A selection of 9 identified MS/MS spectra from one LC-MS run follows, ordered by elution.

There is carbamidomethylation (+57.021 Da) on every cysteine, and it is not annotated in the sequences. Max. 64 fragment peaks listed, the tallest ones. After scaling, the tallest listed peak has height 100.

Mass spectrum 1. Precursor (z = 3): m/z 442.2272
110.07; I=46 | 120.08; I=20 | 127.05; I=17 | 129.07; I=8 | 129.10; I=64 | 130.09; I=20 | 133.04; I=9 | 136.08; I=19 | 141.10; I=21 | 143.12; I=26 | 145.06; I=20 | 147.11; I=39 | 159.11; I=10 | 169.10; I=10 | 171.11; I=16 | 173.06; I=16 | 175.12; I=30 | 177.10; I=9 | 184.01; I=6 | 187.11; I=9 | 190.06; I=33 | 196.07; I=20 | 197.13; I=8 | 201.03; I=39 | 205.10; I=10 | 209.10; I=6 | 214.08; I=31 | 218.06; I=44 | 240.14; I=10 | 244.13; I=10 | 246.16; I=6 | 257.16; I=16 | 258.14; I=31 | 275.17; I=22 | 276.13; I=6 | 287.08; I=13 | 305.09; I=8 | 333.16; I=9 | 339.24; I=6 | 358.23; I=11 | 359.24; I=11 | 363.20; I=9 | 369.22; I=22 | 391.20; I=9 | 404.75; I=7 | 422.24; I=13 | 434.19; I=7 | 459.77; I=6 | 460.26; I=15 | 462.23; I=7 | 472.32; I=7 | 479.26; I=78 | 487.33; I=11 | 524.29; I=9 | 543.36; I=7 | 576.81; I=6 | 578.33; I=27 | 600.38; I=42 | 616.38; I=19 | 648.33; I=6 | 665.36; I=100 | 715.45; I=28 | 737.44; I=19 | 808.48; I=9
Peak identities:
m/z 175.12: y1+
m/z 246.16: y2+
m/z 359.24: y3+
m/z 472.32: y4+
m/z 543.36: y5+
m/z 600.38: y6+
m/z 737.44: y7+
m/z 369.22: y7++
m/z 808.48: y8+
m/z 404.75: y8++
m/z 576.81: y11++
m/z 173.06: b2+
m/z 460.26: y9-NH3++
m/z 524.29: y10-H2O++
m/z 145.06: a2+
m/z 110.07: H immonium
Putative peptide: DGSEQAHGAIIAR
Confidence: confident, 99%
Error: +5.0 ppm; Backbone bonds with an ion: 9 of 12; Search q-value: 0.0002; Stretches of unproven order: D1-G2, S3-Q5
Probably mixed in: GCSVGFQK/2 at m/z 441.71, with y1+ 147.11, b2+ 218.06, y2+ 275.17, b3+ 305.09, y3+ 422.24, y4+ 479.26, y5+ 578.33, y6+ 665.36

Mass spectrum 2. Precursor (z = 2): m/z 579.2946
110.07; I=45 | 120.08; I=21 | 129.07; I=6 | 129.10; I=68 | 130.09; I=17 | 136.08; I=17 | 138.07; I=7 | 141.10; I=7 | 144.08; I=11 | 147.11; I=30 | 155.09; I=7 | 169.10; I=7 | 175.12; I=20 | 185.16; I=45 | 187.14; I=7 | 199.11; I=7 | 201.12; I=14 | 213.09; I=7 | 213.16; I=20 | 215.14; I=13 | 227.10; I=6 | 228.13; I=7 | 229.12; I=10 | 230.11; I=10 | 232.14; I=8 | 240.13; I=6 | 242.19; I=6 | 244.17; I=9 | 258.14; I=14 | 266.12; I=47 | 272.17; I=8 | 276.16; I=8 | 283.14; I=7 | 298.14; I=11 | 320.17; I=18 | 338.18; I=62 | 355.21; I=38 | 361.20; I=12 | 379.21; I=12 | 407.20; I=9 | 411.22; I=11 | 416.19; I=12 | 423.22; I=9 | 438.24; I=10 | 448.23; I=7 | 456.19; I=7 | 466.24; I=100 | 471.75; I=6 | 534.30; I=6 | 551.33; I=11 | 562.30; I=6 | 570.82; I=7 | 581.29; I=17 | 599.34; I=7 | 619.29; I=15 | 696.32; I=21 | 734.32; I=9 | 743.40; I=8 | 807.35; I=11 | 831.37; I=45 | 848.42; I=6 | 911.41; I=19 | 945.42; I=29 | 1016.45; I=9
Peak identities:
m/z 175.12: y1+
m/z 232.14: y2+
m/z 619.29: y5+
m/z 734.32: y6+
m/z 831.37: y7+
m/z 416.19: y7++
m/z 945.42: y8+
m/z 213.16: b2+
m/z 185.16: a2+
Putative peptide: VINPDNCLGR
Confidence: probable, 90%
Error: +7.6 ppm; Backbone bonds with an ion: 6 of 9; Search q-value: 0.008; Stretches of unproven order: V1-I2, N6-L8
Probably mixed in: LKDLETQSQDGTFEK/3 at m/z 580.29, with y1+ 147.11, b2+ 242.19, y2+ 276.16, y3+ 423.22, y5+ 581.29, b5+ 599.34, y6+ 696.32, y8+ 911.41

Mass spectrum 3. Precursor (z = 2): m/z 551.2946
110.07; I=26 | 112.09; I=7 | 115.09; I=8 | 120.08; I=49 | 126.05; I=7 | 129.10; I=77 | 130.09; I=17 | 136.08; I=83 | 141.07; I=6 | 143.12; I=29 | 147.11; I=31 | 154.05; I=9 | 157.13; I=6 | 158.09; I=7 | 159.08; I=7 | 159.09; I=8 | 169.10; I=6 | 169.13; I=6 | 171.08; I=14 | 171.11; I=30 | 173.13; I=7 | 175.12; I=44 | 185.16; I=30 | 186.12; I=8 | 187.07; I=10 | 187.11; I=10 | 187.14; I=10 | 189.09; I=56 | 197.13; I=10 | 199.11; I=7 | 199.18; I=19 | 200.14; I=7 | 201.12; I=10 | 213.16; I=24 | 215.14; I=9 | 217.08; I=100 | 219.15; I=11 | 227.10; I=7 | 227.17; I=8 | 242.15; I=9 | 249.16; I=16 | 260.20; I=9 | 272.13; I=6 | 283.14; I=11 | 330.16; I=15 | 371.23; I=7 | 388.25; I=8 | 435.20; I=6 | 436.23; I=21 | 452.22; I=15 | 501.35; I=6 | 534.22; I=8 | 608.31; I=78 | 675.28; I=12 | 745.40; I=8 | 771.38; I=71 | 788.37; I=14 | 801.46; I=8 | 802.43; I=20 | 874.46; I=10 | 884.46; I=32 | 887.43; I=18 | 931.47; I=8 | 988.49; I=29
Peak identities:
m/z 147.11: y1+
m/z 260.20: y2+
m/z 388.25: y3+
m/z 745.40: y6+
m/z 802.43: y7+
m/z 931.47: y8+
m/z 988.49: y9+
m/z 171.11: b2+
m/z 129.10: y1-H2O+
m/z 130.09: y1-NH3+
m/z 143.12: a2+
Putative peptide: LGEGDEIQIK
Confidence: confident, 99%
Error: +3.0 ppm; Backbone bonds with an ion: 7 of 9; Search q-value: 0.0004; Stretches of unproven order: D5-I7

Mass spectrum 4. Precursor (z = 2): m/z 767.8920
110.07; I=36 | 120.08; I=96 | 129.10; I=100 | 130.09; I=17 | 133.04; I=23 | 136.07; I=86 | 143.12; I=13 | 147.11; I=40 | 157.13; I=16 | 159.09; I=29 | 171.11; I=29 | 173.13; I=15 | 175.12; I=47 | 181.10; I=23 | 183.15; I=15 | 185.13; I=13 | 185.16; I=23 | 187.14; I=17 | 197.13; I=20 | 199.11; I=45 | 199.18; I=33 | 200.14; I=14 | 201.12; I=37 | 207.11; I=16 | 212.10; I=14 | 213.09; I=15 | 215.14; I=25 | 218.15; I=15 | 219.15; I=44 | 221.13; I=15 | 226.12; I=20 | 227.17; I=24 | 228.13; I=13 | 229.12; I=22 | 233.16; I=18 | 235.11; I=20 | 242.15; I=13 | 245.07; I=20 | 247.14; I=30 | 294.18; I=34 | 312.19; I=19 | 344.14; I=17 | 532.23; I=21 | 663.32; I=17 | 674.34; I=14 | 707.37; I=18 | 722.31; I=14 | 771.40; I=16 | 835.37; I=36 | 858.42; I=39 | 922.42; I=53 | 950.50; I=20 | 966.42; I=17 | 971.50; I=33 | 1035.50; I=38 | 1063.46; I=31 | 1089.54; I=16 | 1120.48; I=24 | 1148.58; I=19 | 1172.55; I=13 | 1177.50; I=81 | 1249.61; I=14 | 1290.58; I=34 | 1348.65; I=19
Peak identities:
m/z 175.12: y1+
m/z 722.31: y6+
m/z 835.37: y7+
m/z 922.42: y8+
m/z 1035.50: y9+
m/z 1148.58: y10+
m/z 1249.61: y11+
m/z 771.40: y7-CH4SO+
m/z 858.42: y8-CH4SO+
Putative peptide: STPTLLSLM(ox)DEGVR
Confidence: probable, 90%
Error: -0.9 ppm; Backbone bonds with an ion: 7 of 13; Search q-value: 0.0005; Stretches of unproven order: S1-P3, M9-V13

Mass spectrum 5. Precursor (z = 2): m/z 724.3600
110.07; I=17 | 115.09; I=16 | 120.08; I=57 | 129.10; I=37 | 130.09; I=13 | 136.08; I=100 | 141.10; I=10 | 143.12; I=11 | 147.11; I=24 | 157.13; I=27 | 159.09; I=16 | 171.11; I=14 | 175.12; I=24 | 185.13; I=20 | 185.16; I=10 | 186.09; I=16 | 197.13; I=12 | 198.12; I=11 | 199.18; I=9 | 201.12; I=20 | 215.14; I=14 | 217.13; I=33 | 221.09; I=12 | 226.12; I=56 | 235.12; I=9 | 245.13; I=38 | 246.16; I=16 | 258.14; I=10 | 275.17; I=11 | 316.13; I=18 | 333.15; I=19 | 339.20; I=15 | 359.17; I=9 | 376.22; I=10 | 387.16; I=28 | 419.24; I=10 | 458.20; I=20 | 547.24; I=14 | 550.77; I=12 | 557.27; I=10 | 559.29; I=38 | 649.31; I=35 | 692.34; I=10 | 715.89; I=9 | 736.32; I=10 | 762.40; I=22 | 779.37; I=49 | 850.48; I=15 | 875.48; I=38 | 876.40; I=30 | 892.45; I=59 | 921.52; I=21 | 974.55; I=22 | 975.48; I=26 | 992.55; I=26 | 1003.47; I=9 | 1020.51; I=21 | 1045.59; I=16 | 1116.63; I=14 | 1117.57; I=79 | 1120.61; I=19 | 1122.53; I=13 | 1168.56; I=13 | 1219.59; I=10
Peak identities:
m/z 175.12: y1+
m/z 246.16: y2+
m/z 547.24: y5+
m/z 876.40: y8+
m/z 975.48: y9+
m/z 1122.53: y10+
m/z 1219.59: y11+
m/z 201.12: a2+
m/z 120.08: F immonium
Putative peptide: DIPFVTIDGEDAR
Confidence: probable, 90%
Error: +4.4 ppm; Backbone bonds with an ion: 7 of 12; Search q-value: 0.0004; Stretches of unproven order: D1-I2, T6-D8, G9-D11
Probably mixed in: QGFAAVLLGSETQK/2 at m/z 724.89, with y1+ 147.11, b2+ 186.09, y2+ 275.17, b3+ 333.15, y3+ 376.22, y6+ 649.31, y7+ 762.40, y8+ 875.48, y9+ 974.55, y10+ 1045.59, y11+ 1116.63

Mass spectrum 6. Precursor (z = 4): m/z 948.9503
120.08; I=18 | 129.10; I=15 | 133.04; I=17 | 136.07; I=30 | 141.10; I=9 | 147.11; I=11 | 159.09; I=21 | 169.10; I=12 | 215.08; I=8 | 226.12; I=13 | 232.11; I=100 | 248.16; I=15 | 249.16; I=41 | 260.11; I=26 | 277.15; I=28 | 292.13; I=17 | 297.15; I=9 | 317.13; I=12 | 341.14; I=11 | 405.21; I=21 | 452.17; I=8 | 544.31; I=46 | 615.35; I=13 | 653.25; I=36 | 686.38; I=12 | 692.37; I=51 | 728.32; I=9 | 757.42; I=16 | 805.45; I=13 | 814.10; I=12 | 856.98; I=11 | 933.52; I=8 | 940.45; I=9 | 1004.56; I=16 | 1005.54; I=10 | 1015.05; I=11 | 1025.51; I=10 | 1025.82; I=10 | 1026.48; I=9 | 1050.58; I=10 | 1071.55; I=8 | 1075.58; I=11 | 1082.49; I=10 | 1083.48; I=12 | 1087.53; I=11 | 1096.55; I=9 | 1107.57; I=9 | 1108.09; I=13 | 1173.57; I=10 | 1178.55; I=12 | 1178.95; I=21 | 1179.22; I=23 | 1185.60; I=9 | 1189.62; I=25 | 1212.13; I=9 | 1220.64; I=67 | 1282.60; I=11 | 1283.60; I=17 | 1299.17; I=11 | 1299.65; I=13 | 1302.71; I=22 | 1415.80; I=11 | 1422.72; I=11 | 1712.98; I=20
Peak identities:
m/z 147.11: y1+
m/z 248.16: y2+
m/z 544.31: y5+
m/z 615.35: y6+
m/z 686.38: y7+
m/z 757.42: y8+
m/z 1185.60: y12+
m/z 1299.17: y24++
m/z 1025.51: y28+++
m/z 1178.55: y32+++
m/z 260.11: b2+
m/z 317.13: b3+
m/z 129.10: y1-H2O+
m/z 1096.55: y11-H2O+
m/z 133.04: a1+
m/z 232.11: a2+
m/z 297.15: internal-PAQ
m/z 120.08: F immonium
Putative peptide: CVGCNQCAFVCSHATIRPFQLTADELAAAPAQTK
Confidence: probable, 90%
Error: +2.1 ppm; Backbone bonds with an ion: 11 of 33; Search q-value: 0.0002; Stretches of unproven order: C1-V2, C4-Q6, C7-V10, C11-T22, A23-L26, P30-Q32

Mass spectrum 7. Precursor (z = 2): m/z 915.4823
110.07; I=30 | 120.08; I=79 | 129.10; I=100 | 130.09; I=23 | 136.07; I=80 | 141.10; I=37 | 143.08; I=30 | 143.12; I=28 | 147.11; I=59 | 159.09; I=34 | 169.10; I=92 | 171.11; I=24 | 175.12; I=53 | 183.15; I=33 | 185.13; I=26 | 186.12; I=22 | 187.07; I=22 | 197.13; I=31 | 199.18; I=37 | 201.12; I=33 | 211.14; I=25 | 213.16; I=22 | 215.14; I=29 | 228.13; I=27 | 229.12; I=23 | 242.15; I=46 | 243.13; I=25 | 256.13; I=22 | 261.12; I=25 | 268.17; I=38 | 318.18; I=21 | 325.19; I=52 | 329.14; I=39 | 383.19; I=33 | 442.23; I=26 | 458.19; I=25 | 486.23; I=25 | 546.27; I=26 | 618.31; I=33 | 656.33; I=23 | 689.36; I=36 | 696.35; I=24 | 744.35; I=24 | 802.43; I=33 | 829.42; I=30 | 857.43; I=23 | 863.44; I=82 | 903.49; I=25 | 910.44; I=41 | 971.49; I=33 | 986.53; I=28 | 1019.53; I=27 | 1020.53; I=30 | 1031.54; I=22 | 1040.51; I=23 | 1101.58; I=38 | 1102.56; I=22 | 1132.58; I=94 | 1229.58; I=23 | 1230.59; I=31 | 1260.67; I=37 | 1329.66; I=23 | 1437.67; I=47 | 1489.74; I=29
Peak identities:
m/z 147.11: y1+
m/z 318.18: y3+
m/z 863.44: y8+
m/z 1019.53: y10+
m/z 1260.67: y12+
m/z 143.08: b2+
m/z 329.14: b4+
m/z 442.23: b5+
m/z 129.10: y1-H2O+
m/z 130.09: y1-NH3+
m/z 186.12: a3+
m/z 120.08: F immonium
m/z 1020.53: y10+ iso1
Putative peptide: AAADLQLQGVPAMFVNGK
Confidence: probable, 90%
Error: -0.3 ppm; Backbone bonds with an ion: 8 of 17; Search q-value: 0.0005; Stretches of unproven order: A3-D4, L7-Q8, G9-V10, P11-V15, N16-G17

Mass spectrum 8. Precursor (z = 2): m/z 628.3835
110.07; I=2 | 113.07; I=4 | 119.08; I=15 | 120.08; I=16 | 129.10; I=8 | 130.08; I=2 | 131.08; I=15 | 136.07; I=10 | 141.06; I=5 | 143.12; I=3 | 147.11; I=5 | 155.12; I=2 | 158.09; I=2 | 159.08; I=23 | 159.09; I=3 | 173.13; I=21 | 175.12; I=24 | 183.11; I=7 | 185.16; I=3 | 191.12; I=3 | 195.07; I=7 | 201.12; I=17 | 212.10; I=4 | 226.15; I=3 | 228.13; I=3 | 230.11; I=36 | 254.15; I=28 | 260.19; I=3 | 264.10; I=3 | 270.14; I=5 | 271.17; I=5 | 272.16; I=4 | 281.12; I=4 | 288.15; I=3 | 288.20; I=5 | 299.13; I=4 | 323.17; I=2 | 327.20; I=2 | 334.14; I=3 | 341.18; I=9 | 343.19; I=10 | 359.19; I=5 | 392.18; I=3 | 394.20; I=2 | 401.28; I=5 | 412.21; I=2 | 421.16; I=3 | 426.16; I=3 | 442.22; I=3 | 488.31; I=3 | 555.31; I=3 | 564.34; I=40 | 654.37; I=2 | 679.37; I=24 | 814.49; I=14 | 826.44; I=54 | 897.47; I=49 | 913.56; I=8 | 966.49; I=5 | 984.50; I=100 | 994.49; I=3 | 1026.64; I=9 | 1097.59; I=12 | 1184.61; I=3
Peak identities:
m/z 147.11: y1+
m/z 260.19: y2+
m/z 814.49: y8+
m/z 913.56: y9+
m/z 1026.64: y10+
m/z 230.11: b2+
m/z 343.19: b3+
m/z 129.10: y1-H2O+
m/z 130.08: y1-NH3+
m/z 212.10: b2-H2O+
Putative peptide: TQLVGGLVDILK
Confidence: probable, 90%
Error: -1.8 ppm; Backbone bonds with an ion: 5 of 11; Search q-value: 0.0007; Stretches of unproven order: T1-Q2, G5-I10
Probably mixed in: ASLSAFDYLIR/2 at m/z 628.34, with b2+ 159.08, y1+ 175.12, b3+ 272.16, y2+ 288.20, b4+ 359.19, y3+ 401.28, y4+ 564.34, y5+ 679.37, y6+ 826.44, y7+ 897.47, y8+ 984.50, y9+ 1097.59

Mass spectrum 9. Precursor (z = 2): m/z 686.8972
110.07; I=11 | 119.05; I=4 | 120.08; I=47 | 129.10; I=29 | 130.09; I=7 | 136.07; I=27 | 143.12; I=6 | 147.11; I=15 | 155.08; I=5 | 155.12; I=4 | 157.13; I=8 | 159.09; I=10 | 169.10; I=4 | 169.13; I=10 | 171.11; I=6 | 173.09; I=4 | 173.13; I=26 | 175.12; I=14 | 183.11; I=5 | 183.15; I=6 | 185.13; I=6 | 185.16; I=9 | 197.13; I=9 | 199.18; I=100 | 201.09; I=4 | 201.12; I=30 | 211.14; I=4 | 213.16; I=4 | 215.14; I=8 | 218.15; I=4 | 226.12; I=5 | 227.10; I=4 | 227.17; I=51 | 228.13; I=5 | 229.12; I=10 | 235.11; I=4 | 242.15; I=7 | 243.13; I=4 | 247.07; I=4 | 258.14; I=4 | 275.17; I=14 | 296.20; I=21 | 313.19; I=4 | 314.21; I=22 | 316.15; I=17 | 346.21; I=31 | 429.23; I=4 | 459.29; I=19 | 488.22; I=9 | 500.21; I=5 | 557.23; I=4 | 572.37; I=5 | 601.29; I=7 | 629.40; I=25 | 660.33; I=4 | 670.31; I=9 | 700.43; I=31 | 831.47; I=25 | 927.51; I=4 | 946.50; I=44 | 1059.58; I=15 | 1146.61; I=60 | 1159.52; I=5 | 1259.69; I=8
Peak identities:
m/z 147.11: y1+
m/z 218.15: y2+
m/z 275.17: y3+
m/z 346.21: y4+
m/z 459.29: y5+
m/z 572.37: y6+
m/z 629.40: y7+
m/z 700.43: y8+
m/z 831.47: y9+
m/z 946.50: y10+
m/z 1059.58: y11+
m/z 1146.61: y12+
m/z 1259.69: y13+
m/z 227.17: b2+
m/z 314.21: b3+
m/z 129.10: y1-H2O+
m/z 130.09: y1-NH3+
m/z 201.12: y2-NH3+
m/z 258.14: y3-NH3+
m/z 296.20: b3-H2O+
m/z 199.18: a2+
m/z 143.12: internal-GL-CO
m/z 157.13: internal-IA-CO
m/z 171.11: internal-GL
m/z 185.13: internal-IA
m/z 229.12: internal-LD
m/z 242.15: internal-AGL
m/z 247.07: internal-DM
m/z 313.19: internal-IAGA
m/z 316.15: internal-SLD
m/z 429.23: internal-LSLD
Putative peptide: ILSLDMAGLIAGAK
Confidence: confident, 99%
Error: +0.2 ppm; Backbone bonds with an ion: 13 of 13; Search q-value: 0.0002; Stretches of unproven order: none

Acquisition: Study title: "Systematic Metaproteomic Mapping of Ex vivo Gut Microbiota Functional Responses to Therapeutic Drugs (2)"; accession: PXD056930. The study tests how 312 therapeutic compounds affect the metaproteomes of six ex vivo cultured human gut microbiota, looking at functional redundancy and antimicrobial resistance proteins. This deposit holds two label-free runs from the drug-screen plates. The sample: organism: human gut metagenome; material: feces (ex vivo cultured gut microbiota). Proteins were subjected to digestion with trypsin. Peptides were fragmented with HCD and the spectra were recorded on Orbitrap Exploris 480.